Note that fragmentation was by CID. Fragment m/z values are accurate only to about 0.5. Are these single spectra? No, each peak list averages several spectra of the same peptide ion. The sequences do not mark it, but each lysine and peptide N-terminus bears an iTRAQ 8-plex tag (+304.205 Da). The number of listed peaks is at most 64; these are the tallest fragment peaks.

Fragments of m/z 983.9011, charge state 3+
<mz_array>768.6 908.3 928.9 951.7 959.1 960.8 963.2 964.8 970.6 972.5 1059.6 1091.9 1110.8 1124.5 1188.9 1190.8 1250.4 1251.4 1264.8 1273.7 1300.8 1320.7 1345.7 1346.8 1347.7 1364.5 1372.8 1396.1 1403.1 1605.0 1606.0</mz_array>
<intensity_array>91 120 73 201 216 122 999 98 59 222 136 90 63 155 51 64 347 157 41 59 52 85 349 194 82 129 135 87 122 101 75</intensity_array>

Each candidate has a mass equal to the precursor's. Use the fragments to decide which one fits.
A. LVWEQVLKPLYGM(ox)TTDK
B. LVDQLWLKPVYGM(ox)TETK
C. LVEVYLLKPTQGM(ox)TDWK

The answer is A. Per candidate, the matched b and y ions number 10 for A, 4 for B and 3 for C.

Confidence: 0.99
Labelled peaks: b(10)^2 at 908.3, y(6) at 972.5, b(6) or y(13)^2 at 1059.6, b(13)^2 at 1091.9, y(14)^2 at 1124.5, b(16)^2 at 1250.4, y(9) at 1345.7, y(9)+i at 1346.8, b(8) at 1605.0, b(8)+i at 1606.0